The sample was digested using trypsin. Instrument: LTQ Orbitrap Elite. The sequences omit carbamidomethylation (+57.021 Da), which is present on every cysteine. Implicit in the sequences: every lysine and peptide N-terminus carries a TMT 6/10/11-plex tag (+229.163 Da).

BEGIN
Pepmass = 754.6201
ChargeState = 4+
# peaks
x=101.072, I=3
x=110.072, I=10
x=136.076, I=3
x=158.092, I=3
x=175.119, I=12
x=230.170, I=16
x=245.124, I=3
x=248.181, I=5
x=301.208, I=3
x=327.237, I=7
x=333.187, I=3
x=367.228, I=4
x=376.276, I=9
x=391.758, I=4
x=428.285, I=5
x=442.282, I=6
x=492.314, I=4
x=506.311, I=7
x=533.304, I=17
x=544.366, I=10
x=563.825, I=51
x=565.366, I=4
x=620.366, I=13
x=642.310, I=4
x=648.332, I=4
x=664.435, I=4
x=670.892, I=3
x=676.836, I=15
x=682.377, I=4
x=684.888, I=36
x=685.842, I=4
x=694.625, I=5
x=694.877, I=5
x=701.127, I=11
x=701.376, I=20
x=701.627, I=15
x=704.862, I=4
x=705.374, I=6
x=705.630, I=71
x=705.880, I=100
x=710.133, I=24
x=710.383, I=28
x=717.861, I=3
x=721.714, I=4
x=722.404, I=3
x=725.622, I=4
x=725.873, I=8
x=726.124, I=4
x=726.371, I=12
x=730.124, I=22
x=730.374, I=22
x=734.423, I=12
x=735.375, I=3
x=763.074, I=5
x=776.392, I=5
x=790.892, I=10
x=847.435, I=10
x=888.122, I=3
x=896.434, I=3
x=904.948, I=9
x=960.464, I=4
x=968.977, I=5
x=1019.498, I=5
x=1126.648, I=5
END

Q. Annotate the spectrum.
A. 175.119: y(1) +R | 333.187: y(3) +AS | 533.304: y(5) +SL | 648.332: y(6) +D | 776.392: y(7) +Q | 391.758: b(5) 2+ | 442.282: b(6) 2+ +T | 506.311: b(7) 2+ +Q | 1126.648: b(8) +D | 563.825: b(8) 2+ | 620.366: b(9) 2+ +L | 684.888: b(10) 2+ +E | 734.423: b(11) 2+ +V | 158.092: y(1)-NH3 | 245.124: y(2)-NH3 | 565.366: b(3)-NH3 | 664.435: b(4)-NH3 | 730.124: p-H3PO4 4+ | 101.072: imm Q | 230.170: cleaved tag | 730.374: p-H3PO4 4+ isotope

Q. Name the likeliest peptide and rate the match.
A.
* RPVVTTQDLEVPS[+79.9663]RANS[+79.9663]QDSLASR, 0.99

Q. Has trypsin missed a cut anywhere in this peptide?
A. Uncut after R14; total 1.